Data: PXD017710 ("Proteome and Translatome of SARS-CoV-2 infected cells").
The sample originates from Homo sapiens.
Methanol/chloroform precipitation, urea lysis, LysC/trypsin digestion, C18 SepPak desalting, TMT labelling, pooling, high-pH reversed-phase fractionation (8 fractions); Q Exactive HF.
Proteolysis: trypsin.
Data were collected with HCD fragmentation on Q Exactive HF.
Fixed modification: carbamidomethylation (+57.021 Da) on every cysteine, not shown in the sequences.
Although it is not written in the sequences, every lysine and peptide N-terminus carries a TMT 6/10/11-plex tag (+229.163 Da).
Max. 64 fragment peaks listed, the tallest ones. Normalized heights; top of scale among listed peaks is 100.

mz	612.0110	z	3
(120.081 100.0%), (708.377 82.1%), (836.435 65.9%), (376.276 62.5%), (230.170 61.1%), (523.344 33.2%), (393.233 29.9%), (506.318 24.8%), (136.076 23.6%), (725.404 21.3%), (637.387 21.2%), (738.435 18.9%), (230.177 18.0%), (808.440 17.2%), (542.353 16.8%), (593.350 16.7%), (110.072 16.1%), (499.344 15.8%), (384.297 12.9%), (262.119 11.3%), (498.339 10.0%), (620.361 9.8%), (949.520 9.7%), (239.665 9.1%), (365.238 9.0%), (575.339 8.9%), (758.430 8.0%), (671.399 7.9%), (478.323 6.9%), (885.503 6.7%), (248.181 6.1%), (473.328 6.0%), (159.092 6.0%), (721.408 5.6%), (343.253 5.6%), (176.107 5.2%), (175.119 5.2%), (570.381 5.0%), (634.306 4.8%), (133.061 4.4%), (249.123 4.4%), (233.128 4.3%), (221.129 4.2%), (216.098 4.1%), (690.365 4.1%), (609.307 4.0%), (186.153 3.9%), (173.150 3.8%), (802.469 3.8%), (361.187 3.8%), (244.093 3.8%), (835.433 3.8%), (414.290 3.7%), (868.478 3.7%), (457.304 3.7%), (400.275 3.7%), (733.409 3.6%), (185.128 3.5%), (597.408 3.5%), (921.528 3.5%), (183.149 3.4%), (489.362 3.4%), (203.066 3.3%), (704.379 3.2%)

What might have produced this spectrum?
YISDQLFTNFK (99%)

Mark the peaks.
120.081: imm. F
136.076: imm. Y
203.066: internal SD
216.098: internal TN
221.129: internal FT-CO
230.170: cleaved tag
244.093: internal DQ
249.123: internal FT
262.119: internal NF
365.238: a(1)
376.276: y(1)
393.233: b(1)
478.323: a(2)
506.318: b(2)
523.344: y(2)
575.339: b(3)-H2O
593.350: b(3)
620.361: y(3)-NH3
637.387: y(3)
690.365: b(4)-H2O
708.377: b(4)
738.435: y(4)
808.440: a(5)
836.435: b(5)
868.478: y(5)-NH3
885.503: y(5)
921.528: a(6)
949.520: b(6)

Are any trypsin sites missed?
No missed cleavages.

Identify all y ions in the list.
y1, y2, y3, y4 and y5.